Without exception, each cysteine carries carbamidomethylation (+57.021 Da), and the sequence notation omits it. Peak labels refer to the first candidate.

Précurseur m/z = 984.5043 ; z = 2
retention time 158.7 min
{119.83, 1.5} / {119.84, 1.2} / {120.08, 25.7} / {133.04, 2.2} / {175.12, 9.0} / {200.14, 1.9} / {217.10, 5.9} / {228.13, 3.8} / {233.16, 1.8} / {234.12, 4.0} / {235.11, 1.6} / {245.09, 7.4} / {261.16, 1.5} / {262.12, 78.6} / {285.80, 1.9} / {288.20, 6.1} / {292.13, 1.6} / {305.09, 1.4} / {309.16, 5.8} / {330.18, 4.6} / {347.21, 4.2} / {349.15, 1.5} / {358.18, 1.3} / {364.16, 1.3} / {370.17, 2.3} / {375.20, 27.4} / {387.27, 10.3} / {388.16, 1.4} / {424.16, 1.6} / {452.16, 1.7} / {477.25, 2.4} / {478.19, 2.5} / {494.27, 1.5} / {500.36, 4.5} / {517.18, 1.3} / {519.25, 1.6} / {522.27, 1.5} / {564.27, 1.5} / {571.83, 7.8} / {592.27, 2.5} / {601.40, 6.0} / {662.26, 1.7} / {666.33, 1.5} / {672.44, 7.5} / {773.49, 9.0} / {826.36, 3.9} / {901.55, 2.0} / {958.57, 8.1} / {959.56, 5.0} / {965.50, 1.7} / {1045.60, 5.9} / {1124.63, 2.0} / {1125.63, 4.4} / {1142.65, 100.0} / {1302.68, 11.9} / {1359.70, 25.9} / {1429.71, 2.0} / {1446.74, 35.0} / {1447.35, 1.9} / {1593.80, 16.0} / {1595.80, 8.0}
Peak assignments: 120.08 = F immonium, 133.04 = C(cam) immonium, 175.12 = y1, 200.14 = int NI-CO, 217.10 = int FS-H2O, 228.13 = int NI, 233.16 = int IF-CO, 234.12 = a2, 235.11 = int FS, 245.09 = b2-NH3, 261.16 = int IF, 262.12 = b2, 288.20 = y2, 292.13 = int FSG, 305.09 = int SGC, 347.21 = a3, 358.18 = b3-NH3, 370.17 = int PSGQ, 375.20 = b3, 387.27 = y3, 494.27 = a4, 500.36 = y4, 522.27 = b4, 571.83 = y11++, 592.27 = b5-NH3, 601.40 = y5, 672.44 = y6, 773.49 = y7, 826.36 = b7, 901.55 = y8, 958.57 = y9, 1045.60 = y10, 1124.63 = y11-H2O, 1125.63 = y11-NH3, 1142.65 = y11, 1302.68 = y12, 1359.70 = y13, 1429.71 = y14-NH3, 1446.74 = y14, 1593.80 = y15
Interpretation: FNIFSGCPSGQTATIVLR 0.99
Molecular formula: C87H138N24O26S | Share of listed intensity explained: 90% | Measured neutral mass: 1966.994 Da | Stretches of unproven order: F1-N2

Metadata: Proteins were cut into peptides with trypsin. Instrument used: Q Exactive.